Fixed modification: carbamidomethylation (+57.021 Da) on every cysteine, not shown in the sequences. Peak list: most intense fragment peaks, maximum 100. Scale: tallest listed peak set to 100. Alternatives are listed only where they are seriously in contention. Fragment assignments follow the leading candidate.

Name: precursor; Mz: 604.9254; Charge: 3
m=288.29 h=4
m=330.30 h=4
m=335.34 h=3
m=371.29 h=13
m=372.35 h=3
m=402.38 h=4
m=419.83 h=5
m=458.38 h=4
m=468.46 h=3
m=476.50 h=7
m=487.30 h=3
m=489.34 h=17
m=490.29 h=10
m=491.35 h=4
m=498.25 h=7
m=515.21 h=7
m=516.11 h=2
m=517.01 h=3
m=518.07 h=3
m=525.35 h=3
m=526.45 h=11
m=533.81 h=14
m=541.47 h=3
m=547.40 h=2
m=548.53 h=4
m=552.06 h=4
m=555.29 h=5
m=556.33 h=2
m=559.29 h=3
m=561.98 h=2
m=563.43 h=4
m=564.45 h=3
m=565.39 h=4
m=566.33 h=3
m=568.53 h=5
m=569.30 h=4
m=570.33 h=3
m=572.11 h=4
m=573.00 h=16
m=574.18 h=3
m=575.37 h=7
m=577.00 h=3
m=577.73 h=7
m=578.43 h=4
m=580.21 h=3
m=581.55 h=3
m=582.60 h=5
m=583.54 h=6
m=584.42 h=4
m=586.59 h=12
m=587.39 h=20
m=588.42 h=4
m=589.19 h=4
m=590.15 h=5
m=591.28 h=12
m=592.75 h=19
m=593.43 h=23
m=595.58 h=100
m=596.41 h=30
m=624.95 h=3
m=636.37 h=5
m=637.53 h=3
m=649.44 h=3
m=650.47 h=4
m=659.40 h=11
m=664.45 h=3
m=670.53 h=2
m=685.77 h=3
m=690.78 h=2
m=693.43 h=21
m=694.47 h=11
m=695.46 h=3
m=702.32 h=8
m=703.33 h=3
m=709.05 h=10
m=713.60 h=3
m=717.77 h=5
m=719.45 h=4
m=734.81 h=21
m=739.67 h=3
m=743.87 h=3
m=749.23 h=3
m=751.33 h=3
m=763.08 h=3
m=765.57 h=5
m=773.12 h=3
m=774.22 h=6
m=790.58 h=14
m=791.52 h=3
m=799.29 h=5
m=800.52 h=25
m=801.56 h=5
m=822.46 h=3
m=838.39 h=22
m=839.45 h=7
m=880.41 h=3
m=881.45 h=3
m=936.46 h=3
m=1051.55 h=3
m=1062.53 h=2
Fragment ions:
  659.40 y5
  709.05 y12-H2O++
  790.58 y13-H2O++
Putative peptide: NTYGEVCENSPNICR (prob. 0.90)
Chemical formula: C72H113N23O28S2; Intensity explained: 5%; Bond coverage: 1 of 14; Protein: Fibropellin-1 (CGI_10027449, K1QDS6); Protein positions: 2626-2640; Taxon: Magallana gigas; Measured neutral mass: 1811.754 Da

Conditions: Sample: Magallana gigas. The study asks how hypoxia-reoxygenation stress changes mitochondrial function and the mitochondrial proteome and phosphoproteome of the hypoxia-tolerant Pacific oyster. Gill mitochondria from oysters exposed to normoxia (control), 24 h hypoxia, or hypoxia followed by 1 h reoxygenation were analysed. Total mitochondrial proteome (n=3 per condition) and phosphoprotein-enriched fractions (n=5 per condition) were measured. Conditions of this sample: material: gill mitochondria; extract: phosphoprotein-enriched mitochondrial proteins. The digestion used trypsin. Fragmentation by CID. Low-resolution MS/MS; allow 0.5 m/z on fragment masses.